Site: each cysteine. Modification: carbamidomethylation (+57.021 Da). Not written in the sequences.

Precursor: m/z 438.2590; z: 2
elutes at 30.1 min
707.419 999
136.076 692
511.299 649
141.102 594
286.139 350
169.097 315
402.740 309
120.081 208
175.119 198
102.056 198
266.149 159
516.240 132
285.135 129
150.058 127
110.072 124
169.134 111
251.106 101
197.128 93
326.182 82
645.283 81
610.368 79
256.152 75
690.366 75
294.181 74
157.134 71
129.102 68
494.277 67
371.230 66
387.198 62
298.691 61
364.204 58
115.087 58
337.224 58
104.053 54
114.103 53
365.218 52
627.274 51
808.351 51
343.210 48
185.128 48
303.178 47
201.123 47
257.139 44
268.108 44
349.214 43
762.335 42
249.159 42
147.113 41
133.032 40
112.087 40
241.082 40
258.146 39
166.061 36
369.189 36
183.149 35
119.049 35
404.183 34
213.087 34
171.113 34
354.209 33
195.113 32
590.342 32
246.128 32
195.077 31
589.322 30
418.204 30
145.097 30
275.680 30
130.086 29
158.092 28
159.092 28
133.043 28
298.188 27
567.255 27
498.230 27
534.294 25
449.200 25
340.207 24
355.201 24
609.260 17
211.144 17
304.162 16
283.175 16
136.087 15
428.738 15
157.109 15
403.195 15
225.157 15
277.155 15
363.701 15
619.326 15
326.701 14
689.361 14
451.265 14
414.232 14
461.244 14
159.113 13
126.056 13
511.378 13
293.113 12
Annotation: 112.087 [imm(R-NH3)]; 141.102 [a2]; 157.109 [y1-H2O]; 158.092 [y1-NH3]; 169.097 [b2]; 169.134 [int(PV-CO)]; 175.119 [y1]; 195.113 [int(PP)]; 197.128 [int(PV)]; 256.152 [y5²⁺]; 266.149 [b3]; 294.181 [int(PPV)]; 326.182 [y3-NH3]; 337.224 [a4]; 343.210 [y3]; 365.218 [b4]; 402.740 [y8²⁺]; 494.277 [y5-NH3]; 511.299 [y5]; 610.368 [y6]; 707.419 [y7]
ID: APPVPAPAR
Estimated probability: 0.99
PTMs: none | Calculated mass: 874.5025 Da | Intensity explained: 48% | Bond coverage: 6 of 8 | Protein's organism: Homo sapiens | Precursor neutral mass: 874.503 Da

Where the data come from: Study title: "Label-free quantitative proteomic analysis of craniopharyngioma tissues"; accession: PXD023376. Species sampled: Homo sapiens. The digesting enzyme was trypsin. The mass spectrometer used was Q Exactive Plus, with HCD as the fragmentation method.